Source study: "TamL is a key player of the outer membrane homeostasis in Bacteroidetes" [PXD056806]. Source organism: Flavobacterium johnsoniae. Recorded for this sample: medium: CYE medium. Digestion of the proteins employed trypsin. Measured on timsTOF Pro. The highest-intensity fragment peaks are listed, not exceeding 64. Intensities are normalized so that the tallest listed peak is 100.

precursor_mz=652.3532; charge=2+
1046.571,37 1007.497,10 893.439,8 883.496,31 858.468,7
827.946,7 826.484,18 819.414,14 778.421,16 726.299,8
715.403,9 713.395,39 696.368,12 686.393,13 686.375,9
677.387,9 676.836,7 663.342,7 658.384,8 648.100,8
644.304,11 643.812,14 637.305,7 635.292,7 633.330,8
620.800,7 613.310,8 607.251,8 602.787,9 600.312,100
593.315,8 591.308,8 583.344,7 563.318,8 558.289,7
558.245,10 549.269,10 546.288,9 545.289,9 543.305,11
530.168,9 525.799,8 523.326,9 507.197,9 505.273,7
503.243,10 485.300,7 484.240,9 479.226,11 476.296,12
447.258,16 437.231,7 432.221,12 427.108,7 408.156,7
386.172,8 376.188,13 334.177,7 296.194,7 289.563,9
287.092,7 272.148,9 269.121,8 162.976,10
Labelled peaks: y7 (600.312); y8 +L (713.395); y9 +L (826.484); y10 +G (883.496); y11 +Y (1046.571); b6 (591.308); b9 +LGP (858.468); y8-NH3 (696.368); b7-H2O (686.393); a6 (563.318); IYG internal (334.177); IYGL internal (447.258)
First choice: GSIYGLLGPNGAGK, 0.90
Mass error: -1.0 ppm | Matched intensity: 39% | Bonds covered: 6 of 13 | Measured neutral mass: 1302.692 Da | Residues whose order the peaks leave open: G1-I3, G8-P9, N10-K14